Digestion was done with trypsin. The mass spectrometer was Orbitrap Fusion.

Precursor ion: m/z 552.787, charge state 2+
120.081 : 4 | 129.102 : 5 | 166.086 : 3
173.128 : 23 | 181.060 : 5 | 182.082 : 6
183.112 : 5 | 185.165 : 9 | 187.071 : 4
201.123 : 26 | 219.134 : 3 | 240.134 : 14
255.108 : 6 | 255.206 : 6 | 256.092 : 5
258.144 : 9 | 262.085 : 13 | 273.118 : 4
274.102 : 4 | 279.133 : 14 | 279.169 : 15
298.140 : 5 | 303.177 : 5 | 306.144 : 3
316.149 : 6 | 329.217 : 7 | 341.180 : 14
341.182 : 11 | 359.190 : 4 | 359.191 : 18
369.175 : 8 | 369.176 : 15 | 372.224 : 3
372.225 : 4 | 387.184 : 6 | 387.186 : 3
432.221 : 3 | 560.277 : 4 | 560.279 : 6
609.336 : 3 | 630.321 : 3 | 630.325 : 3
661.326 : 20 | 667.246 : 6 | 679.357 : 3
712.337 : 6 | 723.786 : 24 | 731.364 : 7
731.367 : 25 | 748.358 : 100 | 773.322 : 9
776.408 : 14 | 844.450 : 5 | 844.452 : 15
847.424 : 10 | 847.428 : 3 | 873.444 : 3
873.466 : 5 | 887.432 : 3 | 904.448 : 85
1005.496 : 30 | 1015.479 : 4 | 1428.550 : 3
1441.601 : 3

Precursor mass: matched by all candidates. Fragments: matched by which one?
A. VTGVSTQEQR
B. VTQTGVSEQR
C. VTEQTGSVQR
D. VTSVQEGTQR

A: VTGVSTQEQR.

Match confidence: firm
Marked peaks: y6 (748.358), y8 (904.448), y9 (1005.496), b2 (201.123), a2 (173.128), y5 (661.326), b3-H2O (240.134), b3 (258.144), y4 (560.279), y2 (303.177), b2-H2O (183.112), y3 (432.221), y7 (847.428)